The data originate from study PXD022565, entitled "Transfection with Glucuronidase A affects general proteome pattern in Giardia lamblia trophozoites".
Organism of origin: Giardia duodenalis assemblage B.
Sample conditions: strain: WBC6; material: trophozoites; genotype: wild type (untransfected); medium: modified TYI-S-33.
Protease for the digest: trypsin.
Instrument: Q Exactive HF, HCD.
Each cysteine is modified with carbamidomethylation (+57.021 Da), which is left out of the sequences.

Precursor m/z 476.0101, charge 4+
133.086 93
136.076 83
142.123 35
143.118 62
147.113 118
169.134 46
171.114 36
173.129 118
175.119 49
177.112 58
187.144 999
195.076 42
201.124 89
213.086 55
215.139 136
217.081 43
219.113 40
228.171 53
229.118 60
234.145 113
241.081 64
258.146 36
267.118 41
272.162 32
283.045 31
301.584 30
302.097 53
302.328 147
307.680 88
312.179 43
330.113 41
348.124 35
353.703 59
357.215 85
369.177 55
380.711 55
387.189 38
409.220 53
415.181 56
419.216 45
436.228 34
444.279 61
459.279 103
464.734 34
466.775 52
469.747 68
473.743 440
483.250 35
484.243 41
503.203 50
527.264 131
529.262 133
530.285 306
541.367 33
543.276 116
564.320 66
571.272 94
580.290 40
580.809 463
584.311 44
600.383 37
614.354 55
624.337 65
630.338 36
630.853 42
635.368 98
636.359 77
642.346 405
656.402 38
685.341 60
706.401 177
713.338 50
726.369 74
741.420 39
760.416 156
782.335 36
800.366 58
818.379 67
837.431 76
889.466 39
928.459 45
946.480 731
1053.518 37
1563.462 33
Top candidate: VKEGDIVTIGECRPLSK
Reliability: firm, 99%
Runners-up: none found
Elemental formula: C81H141N23O27S
Precursor mass error: +1.3 ppm
Share of listed intensity explained: 63%
Cleavages seen: 12 of 16
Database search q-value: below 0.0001
Protein's organism: Giardia duodenalis
Measured neutral mass: 1900.011 Da
Order not shown by the fragments: V1-K2, G4-D5, G10-E11, P14-L15
What each peak is: 143.118 is int IG-CO, 147.113 is y1, 171.114 is int IG, 173.129 is int VT-CO, 187.144 is int TI-CO, 201.124 is int VT, 215.139 is int TI, 228.171 is b2, 229.118 is int DI, 234.145 is y2, 258.146 is int KE, 272.162 is int TIG, 302.097 is int EGD, 357.215 is b3, 380.711 is y6++, 415.181 is int EGDI, 419.216 is y15++++, 436.228 is y7-H2O++, 444.279 is y4, 464.734 is y8-H2O++, 473.743 is y8++, 503.203 is int GECR, 529.262 is b5, 530.285 is y9++, 580.809 is y10++, 600.383 is y5, 614.354 is a6, 624.337 is b6-H2O, 630.338 is y11++, 642.346 is b6, 741.420 is b7, 760.416 is y6, 837.431 is y15++, 946.480 is y8